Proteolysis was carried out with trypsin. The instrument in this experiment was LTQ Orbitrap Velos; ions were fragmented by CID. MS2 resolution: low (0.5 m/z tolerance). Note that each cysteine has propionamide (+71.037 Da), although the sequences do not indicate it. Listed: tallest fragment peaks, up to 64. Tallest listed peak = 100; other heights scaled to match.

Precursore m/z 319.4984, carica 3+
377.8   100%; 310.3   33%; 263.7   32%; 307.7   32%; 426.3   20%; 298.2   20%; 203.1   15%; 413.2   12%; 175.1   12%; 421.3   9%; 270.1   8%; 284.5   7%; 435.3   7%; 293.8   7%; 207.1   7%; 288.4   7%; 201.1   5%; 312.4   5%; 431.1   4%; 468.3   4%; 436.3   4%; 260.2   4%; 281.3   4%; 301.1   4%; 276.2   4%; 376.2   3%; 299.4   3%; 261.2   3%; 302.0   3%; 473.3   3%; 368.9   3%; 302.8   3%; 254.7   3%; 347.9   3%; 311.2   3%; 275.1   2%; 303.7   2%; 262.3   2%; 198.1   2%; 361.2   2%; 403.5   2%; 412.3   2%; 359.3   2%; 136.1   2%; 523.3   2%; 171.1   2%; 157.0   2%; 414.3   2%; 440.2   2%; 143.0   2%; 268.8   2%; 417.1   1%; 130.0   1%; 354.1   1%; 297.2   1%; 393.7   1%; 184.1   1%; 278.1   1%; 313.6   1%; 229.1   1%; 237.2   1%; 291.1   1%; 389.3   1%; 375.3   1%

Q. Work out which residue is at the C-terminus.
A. R, that is, arginine.

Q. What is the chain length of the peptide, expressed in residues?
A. The peptide has 8 residues.

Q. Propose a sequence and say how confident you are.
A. DSLDIHTR, probability 0.99

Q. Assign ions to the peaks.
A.
* 175.1 = y1
* 203.1 = b2
* 263.7 = y4^2
* 276.2 = y2
* 298.2 = b3-H2O
* 377.8 = y6^2
* 413.2 = y3
* 414.3 = y3 iso1
* 421.3 = y7^2
* 431.1 = b4

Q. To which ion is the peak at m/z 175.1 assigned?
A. m/z 175.1 = y1; the last residue (R), charge 1+.

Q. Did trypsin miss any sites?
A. None present.

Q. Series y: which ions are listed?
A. y1, y2, y3, y4, y6 and y7.

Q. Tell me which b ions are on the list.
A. b2 and b4.